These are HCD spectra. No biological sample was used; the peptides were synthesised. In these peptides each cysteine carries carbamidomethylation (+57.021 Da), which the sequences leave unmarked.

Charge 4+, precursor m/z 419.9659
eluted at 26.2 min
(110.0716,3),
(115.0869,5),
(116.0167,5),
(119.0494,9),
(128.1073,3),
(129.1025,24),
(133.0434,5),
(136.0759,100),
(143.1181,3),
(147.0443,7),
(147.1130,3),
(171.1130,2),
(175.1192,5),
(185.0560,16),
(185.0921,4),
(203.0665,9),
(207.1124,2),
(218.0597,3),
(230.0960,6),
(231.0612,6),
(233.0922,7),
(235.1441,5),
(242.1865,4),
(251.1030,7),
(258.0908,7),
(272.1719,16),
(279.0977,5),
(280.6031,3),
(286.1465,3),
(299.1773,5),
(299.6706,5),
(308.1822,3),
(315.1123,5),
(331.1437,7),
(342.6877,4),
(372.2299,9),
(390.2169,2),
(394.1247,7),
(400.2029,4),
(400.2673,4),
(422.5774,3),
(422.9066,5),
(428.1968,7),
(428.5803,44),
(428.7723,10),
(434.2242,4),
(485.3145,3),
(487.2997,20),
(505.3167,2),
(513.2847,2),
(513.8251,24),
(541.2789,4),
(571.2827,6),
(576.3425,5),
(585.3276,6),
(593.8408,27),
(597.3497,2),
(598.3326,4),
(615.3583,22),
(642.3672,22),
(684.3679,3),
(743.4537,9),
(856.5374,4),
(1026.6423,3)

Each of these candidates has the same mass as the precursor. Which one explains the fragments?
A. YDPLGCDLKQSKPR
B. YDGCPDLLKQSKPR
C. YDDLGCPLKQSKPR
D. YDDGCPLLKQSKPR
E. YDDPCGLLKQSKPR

Answer: E
In terms of matched b and y ions, the counts are 11 for A, 12 for B, 14 for C, 15 for D and 18 for E.

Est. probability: 0.99
Peaks accounted for: 136.0759 imm(Y); 428.5803 y11+++; 593.8408 y10++; 513.8251 y9++; 615.3583 y5; 642.3672 y11++; 487.2997 y4; 272.1719 y2; 428.7723 y7++; 203.0665 int(DD-CO); 372.2299 y6++; 743.4537 y6; 331.1437 int(CGL); 428.1968 int(PCGL); 394.1247 b3; 251.1030 a2; 258.0908 int(PC); 585.3276 y10-NH3++; 230.0960 int(PC-CO); 231.0612 int(DD); 299.6706 y5-NH3++; 315.1123 int(PCG); 299.1773 y5-H2O++; 175.1192 y1; 133.0434 imm(C(cam)); 279.0977 b2; 856.5374 y7; 598.3326 y5-NH3; 400.2673 y3; 541.2789 int(PCGLL); 242.1865 int(LK); 143.1181 int(GL-CO); 485.3145 y8++; 218.0597 int(CG); 308.1822 y5++; 1026.6423 y9; 597.3497 y5-H2O; 171.1130 int(GL); 505.3167 y9-NH3++